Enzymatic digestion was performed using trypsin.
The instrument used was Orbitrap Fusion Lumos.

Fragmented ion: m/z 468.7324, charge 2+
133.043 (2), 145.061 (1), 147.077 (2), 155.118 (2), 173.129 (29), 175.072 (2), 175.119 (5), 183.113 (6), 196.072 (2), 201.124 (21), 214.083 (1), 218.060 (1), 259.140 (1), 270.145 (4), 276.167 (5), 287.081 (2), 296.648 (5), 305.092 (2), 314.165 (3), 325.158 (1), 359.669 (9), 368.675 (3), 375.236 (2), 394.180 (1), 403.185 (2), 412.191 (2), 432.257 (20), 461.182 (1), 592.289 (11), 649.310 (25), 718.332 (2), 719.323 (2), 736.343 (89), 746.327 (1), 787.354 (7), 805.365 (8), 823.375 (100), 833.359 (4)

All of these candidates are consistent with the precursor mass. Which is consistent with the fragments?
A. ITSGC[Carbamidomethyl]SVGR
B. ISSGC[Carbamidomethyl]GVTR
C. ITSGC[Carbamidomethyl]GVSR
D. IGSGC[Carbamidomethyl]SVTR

ISSGC[Carbamidomethyl]GVTR, candidate B. Matching the b and y ions to the spectrum gives 3 for A, 13 for B, 3 for C and 5 for D.

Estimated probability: 99%
Assigned peaks:
mz,ion
823.375,y8
736.343,y7
173.129,a2
649.310,y6
201.124,b2
432.257,y4
592.289,y5
359.669,y7-H2O++
805.365,y8-H2O
183.113,b2-H2O
276.167,y2
296.648,y5++
175.119,y1
270.145,b3-H2O
368.675,y7++
718.332,y7-H2O
175.072,int SS
133.043,immonium C(cam)
375.236,y3
147.077,int SS-CO
412.191,y8++
719.323,y7-NH3
287.081,int SGC[Carbamidomethyl]-H2O
403.185,y8-H2O++
305.092,int SGC[Carbamidomethyl]
259.140,y2-NH3
145.061,int SG
325.158,y6++
218.060,int GC[Carbamidomethyl]